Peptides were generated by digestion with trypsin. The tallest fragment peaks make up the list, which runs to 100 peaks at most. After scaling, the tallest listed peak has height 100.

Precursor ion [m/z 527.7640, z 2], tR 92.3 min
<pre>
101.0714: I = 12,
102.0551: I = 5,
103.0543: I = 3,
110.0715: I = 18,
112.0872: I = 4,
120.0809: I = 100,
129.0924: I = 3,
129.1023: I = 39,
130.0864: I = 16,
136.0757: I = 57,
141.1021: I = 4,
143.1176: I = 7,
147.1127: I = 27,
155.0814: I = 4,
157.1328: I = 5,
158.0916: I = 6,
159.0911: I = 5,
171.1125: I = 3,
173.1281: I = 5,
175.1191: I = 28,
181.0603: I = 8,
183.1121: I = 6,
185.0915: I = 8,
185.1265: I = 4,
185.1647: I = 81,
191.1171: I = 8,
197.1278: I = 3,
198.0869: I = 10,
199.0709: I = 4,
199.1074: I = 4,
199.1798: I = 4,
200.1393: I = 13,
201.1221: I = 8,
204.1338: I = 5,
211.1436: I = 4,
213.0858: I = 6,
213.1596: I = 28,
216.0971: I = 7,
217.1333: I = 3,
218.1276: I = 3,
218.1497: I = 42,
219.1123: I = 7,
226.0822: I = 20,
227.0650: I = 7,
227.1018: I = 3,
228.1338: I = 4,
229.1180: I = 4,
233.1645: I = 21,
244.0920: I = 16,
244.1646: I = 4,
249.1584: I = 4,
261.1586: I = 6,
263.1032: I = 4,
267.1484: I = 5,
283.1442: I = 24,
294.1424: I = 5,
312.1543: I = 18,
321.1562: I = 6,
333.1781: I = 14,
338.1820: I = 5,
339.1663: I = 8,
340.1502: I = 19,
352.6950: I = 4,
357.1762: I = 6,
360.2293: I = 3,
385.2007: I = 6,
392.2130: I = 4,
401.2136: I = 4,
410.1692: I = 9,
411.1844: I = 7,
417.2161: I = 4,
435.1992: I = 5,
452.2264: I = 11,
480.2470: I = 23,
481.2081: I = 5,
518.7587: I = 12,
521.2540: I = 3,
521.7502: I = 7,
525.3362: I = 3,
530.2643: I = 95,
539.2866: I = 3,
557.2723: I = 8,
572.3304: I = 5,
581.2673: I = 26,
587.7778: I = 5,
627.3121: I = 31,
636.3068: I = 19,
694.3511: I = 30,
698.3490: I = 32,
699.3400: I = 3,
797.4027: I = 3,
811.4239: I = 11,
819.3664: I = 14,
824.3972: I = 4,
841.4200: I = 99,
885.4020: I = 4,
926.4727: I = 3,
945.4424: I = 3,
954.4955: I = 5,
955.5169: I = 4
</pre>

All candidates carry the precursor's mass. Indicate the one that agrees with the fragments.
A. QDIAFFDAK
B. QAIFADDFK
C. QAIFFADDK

A

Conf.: firm, 99%
Assignments:
* 101.0714 = a(1)
* 120.0809 = imm. F
* 129.1023 = y(1)-18
* 130.0864 = y(1)-17
* 147.1127 = y(1)
* 200.1393 = y(2)-18
* 201.1221 = y(2)-17
* 216.0971 = a(2)
* 218.1497 = y(2)
* 226.0822 = b(2)-18
* 227.0650 = b(2)-17
* 244.0920 = b(2)
* 333.1781 = y(3)
* 339.1663 = b(3)-18
* 340.1502 = b(3)-17
* 357.1762 = b(3)
* 410.1692 = internal-FFD
* 411.1844 = b(4)-17
* 480.2470 = y(4)
* 481.2081 = internal-AFFD
* 518.7587 = precursor-18(2+)
* 557.2723 = b(5)-18
* 627.3121 = y(5)
* 698.3490 = y(6)
* 819.3664 = b(7)-18
Likely interfering peptide: VIFLENYR/2 at m/z 527.29, with y(1) 175.1191, b(2) 213.1596, y(2) 338.1820, b(3) 360.2293, y(3) 452.2264, y(4) 581.2673, y(5) 694.3511, y(6) 841.4200